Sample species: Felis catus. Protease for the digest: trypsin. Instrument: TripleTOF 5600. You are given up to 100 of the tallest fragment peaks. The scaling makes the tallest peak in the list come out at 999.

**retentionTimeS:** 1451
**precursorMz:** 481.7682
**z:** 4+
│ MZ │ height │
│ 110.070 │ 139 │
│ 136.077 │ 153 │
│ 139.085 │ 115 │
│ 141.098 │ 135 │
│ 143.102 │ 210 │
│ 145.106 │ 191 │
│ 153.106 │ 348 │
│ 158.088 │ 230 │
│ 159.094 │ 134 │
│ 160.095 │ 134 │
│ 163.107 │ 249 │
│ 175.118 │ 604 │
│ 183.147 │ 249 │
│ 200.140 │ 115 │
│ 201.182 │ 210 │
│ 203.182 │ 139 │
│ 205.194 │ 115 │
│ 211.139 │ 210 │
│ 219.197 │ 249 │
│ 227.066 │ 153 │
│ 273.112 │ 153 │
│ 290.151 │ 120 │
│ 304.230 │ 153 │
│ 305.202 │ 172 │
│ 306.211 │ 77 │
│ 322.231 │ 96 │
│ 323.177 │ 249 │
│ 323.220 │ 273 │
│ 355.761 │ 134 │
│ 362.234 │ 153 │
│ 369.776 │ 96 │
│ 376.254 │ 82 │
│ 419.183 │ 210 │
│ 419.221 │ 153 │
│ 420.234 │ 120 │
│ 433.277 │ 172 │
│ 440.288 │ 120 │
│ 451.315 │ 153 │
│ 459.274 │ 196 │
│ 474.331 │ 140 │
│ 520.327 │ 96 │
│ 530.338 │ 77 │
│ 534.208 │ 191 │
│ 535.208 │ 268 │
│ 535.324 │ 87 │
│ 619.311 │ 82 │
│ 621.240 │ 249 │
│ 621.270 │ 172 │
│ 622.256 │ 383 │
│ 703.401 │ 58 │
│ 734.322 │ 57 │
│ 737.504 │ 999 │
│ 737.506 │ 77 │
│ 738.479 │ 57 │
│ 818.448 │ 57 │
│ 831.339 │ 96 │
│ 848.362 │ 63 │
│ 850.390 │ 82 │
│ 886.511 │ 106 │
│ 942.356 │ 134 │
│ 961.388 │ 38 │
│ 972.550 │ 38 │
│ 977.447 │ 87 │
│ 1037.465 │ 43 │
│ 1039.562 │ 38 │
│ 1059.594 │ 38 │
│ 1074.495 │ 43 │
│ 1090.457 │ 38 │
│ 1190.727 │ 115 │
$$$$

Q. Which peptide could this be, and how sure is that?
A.
- [+304.2054]-K[+304.2054]PLENLSDEDR (prob. 0.99)

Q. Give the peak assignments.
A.
175.12	y1
419.18	y3
534.21	y4
621.24	y5
734.32	y6
848.36	y7
737.51	b1
474.33	b3 2+
1190.73	b5
158.09	y1-NH3
273.11	y2-NH3
831.34	y7-NH3
530.34	b4-NH3 2+

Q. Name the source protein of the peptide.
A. Formin like 2 (FMNL2, A0ABI7XUX3), residues 798 to 808.

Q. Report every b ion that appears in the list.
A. b1, b3 and b5.

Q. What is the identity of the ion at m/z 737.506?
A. The signal at m/z 737.506 is annotated b1: the first residue (K), charge 1+.

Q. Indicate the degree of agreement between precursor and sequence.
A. A theoretical m/z of 481.7703 puts the error at -4.5 ppm.